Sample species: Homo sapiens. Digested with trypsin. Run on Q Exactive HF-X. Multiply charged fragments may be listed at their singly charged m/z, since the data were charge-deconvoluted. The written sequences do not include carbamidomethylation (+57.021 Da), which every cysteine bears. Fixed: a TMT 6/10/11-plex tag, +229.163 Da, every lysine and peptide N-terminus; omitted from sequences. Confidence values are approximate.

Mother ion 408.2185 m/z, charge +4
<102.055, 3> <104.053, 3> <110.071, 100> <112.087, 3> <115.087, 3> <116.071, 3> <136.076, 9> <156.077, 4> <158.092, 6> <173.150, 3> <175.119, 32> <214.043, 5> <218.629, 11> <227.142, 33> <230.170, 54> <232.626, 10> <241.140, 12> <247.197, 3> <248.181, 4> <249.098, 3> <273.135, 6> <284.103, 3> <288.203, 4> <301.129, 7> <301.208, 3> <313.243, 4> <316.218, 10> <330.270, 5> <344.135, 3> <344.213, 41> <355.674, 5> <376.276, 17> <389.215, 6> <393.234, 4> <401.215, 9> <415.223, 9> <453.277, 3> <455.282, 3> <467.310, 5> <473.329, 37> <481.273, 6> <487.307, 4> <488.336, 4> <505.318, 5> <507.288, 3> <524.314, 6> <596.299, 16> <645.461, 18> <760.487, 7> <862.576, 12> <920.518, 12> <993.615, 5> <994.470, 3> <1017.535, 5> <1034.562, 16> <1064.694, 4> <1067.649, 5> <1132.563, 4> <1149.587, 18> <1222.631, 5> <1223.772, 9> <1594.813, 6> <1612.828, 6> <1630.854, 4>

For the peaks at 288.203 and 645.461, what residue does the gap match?
That is a gap of 357.258, so it matches lysine (K) with a TMT 6/10/11-plex tag (residue mass 357.258).

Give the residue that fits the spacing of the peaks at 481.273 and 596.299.
The match is aspartate (D): gap 115.026, residue mass 115.027.

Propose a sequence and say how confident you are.
NHDNCDKIR - 99%

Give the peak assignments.
imm H (110.071), imm R-NH3 (112.087), y_1-NH3 (158.092), y_1 (175.119), tag ion (230.170), b_2-NH3(2+) (232.626), b_2(2+) (241.140), y_2 (288.203), a_1 (316.218), b_1 (344.213), b_4(2+) (355.674), a_2 (453.277), b_2 (481.273), b_3 (596.299), y_3 (645.461), y_4 (760.487), y_5 (920.518), y_6-NH3 (1017.535), y_6 (1034.562), y_7-NH3 (1132.563), y_7 (1149.587)

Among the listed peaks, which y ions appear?
y1, y2, y3, y4, y5, y6 and y7.